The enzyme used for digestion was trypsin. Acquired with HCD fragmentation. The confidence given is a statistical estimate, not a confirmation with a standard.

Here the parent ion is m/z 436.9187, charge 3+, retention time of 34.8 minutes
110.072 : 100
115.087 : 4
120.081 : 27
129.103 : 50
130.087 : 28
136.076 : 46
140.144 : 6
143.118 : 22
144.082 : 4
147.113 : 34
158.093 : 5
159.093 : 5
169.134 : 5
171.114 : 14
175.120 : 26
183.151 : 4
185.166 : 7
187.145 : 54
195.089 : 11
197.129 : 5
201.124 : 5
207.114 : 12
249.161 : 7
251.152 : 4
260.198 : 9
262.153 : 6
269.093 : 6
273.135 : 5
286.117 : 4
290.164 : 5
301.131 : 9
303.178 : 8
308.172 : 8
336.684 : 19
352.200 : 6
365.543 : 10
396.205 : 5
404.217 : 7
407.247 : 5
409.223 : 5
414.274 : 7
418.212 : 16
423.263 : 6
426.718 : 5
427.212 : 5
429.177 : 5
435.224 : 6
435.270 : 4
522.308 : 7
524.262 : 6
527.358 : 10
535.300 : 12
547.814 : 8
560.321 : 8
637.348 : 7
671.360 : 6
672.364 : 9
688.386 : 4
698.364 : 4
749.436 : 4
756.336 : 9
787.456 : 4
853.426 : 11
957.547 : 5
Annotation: 147.113 y1; 260.198 y2; 423.263 y3; 560.321 y4; 688.386 y5; 787.456 y6; 957.547 y8; 547.814 y9++; 365.543 y9+++; 352.200 b3; 409.223 b4; 522.308 b5; 749.436 b7; 129.103 y1-H2O; 130.087 y1-NH3; 671.360 y5-NH3; 197.129 b2-H2O; 187.145 a2; 143.118 GL-CO internal; 171.114 GL internal; 195.089 HG internal; 251.152 LH internal; 273.135 HY-CO internal; 301.131 HY internal; 308.172 LHG internal; 110.072 imm(H); 136.076 imm(Y)
Best match: TLHGLVQHYIK (prob. 99%)
Modifications: none
Molecular formula: C61H97N17O15
Monoisotopic mass: 1307.7350 Da
Measured neutral mass: 1307.734 Da
Specificity: one end was not made by the enzyme
Residues the ladder does not order: T1-L2